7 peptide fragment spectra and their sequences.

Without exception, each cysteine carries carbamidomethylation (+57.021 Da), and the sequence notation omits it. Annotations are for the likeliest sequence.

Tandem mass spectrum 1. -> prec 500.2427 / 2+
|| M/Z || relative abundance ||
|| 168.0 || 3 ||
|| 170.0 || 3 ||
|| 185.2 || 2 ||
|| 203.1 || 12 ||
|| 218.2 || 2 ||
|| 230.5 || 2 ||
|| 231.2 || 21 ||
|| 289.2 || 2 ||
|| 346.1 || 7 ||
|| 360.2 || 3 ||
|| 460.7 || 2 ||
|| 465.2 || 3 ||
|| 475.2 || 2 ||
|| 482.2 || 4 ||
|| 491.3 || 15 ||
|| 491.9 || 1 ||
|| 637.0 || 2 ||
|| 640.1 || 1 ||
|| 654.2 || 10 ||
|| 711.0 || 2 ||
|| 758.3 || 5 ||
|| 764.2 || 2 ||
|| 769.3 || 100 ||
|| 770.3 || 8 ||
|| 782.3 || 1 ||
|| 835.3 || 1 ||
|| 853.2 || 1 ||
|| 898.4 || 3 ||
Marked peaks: 203.1 [a2] | 231.2 [b2] | 289.2 [y3] | 346.1 [b3] | 360.2 [y4] | 465.2 [a4] | 475.2 [b4-H2O] | 491.3 [p-H2O^2] | 654.2 [y6] | 769.3 [y7] | 770.3 [y7 M+1] | 782.3 [b7] | 835.3 [b8-H2O] | 898.4 [y8]
Best match: TEDFFAAAK, secure, 99%
Precursor error: -0.1 ppm

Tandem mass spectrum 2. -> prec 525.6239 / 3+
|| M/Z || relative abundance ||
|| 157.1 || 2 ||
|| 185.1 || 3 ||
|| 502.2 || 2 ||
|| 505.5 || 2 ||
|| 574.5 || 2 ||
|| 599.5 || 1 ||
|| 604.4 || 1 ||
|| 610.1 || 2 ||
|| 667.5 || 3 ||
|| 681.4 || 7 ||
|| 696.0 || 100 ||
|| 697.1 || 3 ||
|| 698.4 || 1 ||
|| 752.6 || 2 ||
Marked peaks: 185.1 [b2] | 610.1 [y13^2] | 667.5 [y14^2] | 696.0 [y15^2] | 752.6 [y16^2]
Best match: ALGDAVAAAAVFADGKK, probable, 90%
Precursor error: +2.2 ppm

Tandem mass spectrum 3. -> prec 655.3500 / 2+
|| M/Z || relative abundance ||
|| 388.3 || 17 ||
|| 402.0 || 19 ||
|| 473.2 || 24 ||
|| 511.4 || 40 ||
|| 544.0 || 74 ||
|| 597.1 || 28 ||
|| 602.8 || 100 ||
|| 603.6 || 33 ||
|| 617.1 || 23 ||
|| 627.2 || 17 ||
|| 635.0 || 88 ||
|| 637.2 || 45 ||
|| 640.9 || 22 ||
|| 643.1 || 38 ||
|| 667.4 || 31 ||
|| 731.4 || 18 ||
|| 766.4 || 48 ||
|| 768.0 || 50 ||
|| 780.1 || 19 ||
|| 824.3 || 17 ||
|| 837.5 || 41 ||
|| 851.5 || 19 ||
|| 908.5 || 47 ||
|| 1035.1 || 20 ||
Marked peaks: 388.3 [y4] | 402.0 [b3] | 473.2 [b4] | 511.4 [y11^2] | 544.0 [b5] | 643.1 [b6] | 667.4 [y7] | 766.4 [y8] | 780.1 [b7] | 837.5 [y9] | 851.5 [b8] | 908.5 [y10]
Best match: (+42.01)-MDLAAVHAALAGK, secure, 99%
Precursor error: -0.4 ppm

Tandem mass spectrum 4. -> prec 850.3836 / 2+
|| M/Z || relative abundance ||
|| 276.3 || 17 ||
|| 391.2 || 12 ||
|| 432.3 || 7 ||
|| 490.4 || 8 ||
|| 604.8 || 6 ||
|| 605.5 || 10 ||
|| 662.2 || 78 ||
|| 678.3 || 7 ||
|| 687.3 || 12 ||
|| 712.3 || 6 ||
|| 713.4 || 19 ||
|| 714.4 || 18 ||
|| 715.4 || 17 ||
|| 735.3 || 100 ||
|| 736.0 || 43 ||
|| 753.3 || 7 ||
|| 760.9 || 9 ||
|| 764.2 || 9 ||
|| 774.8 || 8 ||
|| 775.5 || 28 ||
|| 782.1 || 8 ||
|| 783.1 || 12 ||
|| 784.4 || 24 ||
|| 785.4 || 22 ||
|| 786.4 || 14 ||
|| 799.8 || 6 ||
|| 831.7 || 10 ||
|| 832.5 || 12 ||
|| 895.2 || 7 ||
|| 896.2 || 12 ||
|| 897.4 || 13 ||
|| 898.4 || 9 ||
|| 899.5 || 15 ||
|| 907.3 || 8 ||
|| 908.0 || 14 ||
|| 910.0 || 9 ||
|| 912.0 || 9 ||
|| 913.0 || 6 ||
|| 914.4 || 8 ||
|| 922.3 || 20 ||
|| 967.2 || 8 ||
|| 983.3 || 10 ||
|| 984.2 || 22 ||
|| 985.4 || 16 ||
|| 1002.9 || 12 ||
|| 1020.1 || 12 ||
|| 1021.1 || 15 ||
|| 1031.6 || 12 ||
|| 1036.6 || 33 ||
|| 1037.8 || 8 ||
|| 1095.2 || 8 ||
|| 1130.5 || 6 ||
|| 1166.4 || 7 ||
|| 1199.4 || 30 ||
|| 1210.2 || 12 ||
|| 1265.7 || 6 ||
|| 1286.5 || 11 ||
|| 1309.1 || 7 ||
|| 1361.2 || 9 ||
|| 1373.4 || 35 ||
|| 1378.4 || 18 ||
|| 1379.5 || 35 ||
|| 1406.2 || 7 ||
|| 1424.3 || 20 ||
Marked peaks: 391.2 [y3] | 662.2 [y6] | 678.3 [y12-H2O^2] | 687.3 [y12^2] | 907.3 [b7-H2O] | 922.3 [y8] | 1036.6 [y9] | 1037.8 [y9 M+1] | 1095.2 [b9] | 1199.4 [y10] | 1286.5 [y11] | 1373.4 [y12] | 1424.3 [b12]
Best match: YYSSYNFIGDVDTR, secure, 99%
Precursor error: +0.0 ppm

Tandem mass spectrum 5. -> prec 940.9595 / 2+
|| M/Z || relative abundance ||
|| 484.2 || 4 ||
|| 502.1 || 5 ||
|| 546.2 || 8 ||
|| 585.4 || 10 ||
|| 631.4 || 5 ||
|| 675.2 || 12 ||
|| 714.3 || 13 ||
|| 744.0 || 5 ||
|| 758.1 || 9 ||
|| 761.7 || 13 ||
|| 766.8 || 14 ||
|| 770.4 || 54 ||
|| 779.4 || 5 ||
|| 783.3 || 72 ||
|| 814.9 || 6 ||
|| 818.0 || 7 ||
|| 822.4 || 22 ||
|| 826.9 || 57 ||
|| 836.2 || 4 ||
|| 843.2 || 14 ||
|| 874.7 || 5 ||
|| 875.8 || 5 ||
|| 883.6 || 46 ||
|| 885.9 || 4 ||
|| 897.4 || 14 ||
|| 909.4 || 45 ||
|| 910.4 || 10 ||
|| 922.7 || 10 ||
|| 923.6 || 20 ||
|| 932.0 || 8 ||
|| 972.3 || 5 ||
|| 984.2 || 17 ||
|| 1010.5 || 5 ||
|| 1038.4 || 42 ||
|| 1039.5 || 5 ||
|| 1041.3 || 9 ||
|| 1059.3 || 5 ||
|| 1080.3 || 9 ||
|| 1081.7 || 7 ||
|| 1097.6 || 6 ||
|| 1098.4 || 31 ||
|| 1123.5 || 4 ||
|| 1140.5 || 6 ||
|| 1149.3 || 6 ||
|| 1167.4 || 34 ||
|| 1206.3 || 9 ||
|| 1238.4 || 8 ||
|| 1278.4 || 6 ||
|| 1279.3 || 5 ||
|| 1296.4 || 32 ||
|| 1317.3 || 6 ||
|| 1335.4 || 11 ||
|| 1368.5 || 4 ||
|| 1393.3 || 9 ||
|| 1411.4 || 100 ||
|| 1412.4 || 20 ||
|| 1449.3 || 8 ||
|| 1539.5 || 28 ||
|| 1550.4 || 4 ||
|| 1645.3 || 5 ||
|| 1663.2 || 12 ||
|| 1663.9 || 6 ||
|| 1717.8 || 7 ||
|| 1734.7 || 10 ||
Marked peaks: 546.2 [y5] | 585.4 [b5] | 675.2 [y6] | 714.3 [b6] | 766.8 [b13-H2O^2] | 770.4 [y13^2] | 822.4 [y7] | 826.9 [y14^2] | 843.2 [b7] | 883.6 [y15^2] | 909.4 [y8] | 910.4 [y8 M+1] | 972.3 [b8] | 1038.4 [y9] | 1039.5 [y9 M+1] | 1041.3 [b9-H2O] | 1059.3 [b9] | 1149.3 [y10-H2O] | 1167.4 [y10] | 1206.3 [b10] | 1278.4 [y11-H2O] | 1279.3 [y11-H2O M+1] | 1296.4 [y11] | 1317.3 [b11-H2O] | 1335.4 [b11] | 1411.4 [y12] | 1412.4 [y12 M+1] | 1539.5 [y13] | 1550.4 [b13] | 1717.8 [b15-NH3] | 1734.7 [b15]
Best match: DIIKDEEESFENTLAK, secure, 99%
Precursor error: -0.3 ppm

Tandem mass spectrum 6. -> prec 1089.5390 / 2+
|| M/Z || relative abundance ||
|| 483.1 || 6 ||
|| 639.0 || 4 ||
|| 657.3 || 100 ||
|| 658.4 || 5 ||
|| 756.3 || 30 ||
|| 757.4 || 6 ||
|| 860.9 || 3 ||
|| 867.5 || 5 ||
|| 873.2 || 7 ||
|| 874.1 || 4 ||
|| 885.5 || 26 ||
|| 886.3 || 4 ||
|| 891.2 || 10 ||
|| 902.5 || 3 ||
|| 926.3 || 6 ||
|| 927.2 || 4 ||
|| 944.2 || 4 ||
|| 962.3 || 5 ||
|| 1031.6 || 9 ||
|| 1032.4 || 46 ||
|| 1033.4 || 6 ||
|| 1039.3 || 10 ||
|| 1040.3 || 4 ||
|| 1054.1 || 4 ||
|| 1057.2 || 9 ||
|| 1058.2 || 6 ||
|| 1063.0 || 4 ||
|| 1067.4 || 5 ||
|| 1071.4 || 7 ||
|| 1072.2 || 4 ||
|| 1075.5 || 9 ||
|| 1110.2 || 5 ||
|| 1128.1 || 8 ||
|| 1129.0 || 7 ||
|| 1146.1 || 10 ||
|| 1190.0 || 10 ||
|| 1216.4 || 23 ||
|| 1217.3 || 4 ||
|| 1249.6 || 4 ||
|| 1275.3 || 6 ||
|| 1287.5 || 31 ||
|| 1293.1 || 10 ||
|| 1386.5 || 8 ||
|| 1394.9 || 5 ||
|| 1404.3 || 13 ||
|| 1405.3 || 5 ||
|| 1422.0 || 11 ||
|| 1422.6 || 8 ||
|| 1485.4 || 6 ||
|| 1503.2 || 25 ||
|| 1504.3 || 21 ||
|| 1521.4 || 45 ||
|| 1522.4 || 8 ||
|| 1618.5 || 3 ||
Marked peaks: 657.3 [y6] | 658.4 [y6 M+1] | 756.3 [y7] | 757.4 [y7 M+1] | 873.2 [b9-H2O] | 885.5 [y8] | 886.3 [y8 M+1] | 891.2 [b9] | 902.5 [y17^2] | 944.2 [b10-H2O] | 962.3 [b10] | 1032.4 [y9] | 1033.4 [y9 M+1] | 1039.3 [y20^2] | 1057.2 [b11-H2O] | 1075.5 [b11] | 1146.1 [b12] | 1216.4 [y11] | 1217.3 [y11 M+1] | 1275.3 [b13-H2O] | 1287.5 [y12] | 1293.1 [b13] | 1386.5 [y13] | 1404.3 [b14-H2O] | 1405.3 [b14-H2O M+1] | 1422.6 [b14] | 1521.4 [b15] | 1522.4 [b15 M+1] | 1618.5 [b16]
Best match: TADSSNTDVALAFEVPGGWLK, secure, 99%
Precursor error: -0.3 ppm

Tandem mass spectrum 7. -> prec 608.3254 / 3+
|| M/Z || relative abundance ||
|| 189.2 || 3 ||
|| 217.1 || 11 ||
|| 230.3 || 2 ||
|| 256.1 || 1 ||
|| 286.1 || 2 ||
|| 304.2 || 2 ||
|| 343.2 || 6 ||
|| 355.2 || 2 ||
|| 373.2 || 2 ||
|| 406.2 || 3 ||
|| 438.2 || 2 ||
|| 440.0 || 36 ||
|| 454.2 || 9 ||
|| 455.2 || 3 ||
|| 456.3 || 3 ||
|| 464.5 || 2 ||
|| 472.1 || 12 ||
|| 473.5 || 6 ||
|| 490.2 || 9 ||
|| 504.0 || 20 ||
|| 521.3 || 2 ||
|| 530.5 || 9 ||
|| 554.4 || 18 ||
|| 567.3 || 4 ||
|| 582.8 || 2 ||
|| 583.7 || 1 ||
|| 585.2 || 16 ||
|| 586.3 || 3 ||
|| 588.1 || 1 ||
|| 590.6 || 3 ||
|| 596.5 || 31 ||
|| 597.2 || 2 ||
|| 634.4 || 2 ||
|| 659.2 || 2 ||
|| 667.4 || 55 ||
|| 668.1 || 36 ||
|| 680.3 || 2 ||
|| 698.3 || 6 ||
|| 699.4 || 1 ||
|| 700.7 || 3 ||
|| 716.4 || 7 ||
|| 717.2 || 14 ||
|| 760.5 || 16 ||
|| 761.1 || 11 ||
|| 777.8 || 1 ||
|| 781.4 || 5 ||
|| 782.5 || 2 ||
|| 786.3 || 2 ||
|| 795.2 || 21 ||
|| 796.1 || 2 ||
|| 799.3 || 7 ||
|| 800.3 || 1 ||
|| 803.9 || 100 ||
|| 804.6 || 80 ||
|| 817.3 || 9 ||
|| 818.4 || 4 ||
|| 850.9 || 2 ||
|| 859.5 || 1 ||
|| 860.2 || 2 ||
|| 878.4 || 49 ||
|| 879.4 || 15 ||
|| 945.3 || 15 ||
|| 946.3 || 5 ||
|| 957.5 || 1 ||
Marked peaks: 217.1 [b2] | 286.1 [b3-H2O] | 406.2 [y3] | 440.0 [y7^2] | 472.1 [b5-H2O] | 490.2 [b5] | 504.0 [y8^2] | 521.3 [y4] | 554.4 [y9^2] | 585.2 [b6-H2O] | 667.4 [y11^2] | 698.3 [b7-H2O] | 699.4 [b7-H2O M+1] | 716.4 [b7] | 717.2 [y12^2] | 760.5 [y13^2] | 781.4 [y6] | 782.5 [y6 M+1] | 803.9 [y14^2] | 817.3 [b8] | 818.4 [b8 M+1] | 878.4 [y7] | 879.4 [y7 M+1]
Best match: SESSVILTKPFLDVCK, secure, 99%
Precursor error: -0.1 ppm

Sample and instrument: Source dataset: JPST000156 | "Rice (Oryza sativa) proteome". Taxon: Oryza sativa. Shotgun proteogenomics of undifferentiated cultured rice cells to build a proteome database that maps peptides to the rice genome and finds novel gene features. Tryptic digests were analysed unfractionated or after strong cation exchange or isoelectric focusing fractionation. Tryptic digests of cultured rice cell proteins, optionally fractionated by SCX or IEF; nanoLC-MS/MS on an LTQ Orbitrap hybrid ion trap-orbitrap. Enzyme: trypsin. Analysis was carried out on LTQ Orbitrap. Fragments were measured at unit resolution, so match them within 0.5 m/z.